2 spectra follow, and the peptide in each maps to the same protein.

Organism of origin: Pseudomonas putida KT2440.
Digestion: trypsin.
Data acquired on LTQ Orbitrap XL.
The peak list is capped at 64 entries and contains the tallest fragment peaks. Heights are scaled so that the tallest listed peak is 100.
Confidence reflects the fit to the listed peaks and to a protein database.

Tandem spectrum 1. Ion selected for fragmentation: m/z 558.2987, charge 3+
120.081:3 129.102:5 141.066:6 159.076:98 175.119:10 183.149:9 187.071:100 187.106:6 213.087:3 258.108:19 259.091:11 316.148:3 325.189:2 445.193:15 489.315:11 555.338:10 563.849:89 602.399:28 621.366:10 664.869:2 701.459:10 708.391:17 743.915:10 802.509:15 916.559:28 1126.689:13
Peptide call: DAASSDPLNTVLSVKR (confidence 99%)
Annotation: 187.071 (b2) | 159.076 (a2) | 563.849 (y10²⁺) | 602.399 (y5) | 916.559 (y8) | 258.108 (b3) | 708.391 (y13²⁺) | 802.509 (y7) | 1126.689 (y10) | 489.315 (y4) | 621.366 (y11²⁺) | 555.338 (y10-NH3²⁺) | 743.915 (y14²⁺) | 175.119 (y1) | 701.459 (y6) | 187.106 (int SV) | 213.087 (int DP) | 664.869 (y12²⁺) | 325.189 (int PLN)

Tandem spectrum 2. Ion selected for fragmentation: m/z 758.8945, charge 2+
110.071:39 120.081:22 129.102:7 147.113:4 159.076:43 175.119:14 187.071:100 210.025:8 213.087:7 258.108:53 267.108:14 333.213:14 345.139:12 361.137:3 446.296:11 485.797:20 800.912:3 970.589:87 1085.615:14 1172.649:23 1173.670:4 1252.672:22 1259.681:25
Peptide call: DAASSDPLNTVLSVK (confidence 99%)
Annotation: 187.071 (b2) | 970.589 (y9) | 258.108 (b3) | 159.076 (a2) | 1259.681 (y12) | 1172.649 (y11) | 485.797 (y9²⁺) | 333.213 (y3) | 1085.615 (y10) | 345.139 (b4) | 446.296 (y4) | 129.102 (y1-H2O) | 213.087 (int DP) | 147.113 (y1) | 361.137 (int ASSD)

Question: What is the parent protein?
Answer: Chaperone protein HscA homolog (hscA, Q88PK4).

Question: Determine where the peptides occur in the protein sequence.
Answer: DAASSDPLNTVLSVK (72-86), DAASSDPLNTVLSVKR (72-87).

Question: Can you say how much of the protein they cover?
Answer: Covered residues: 16/620 (3%).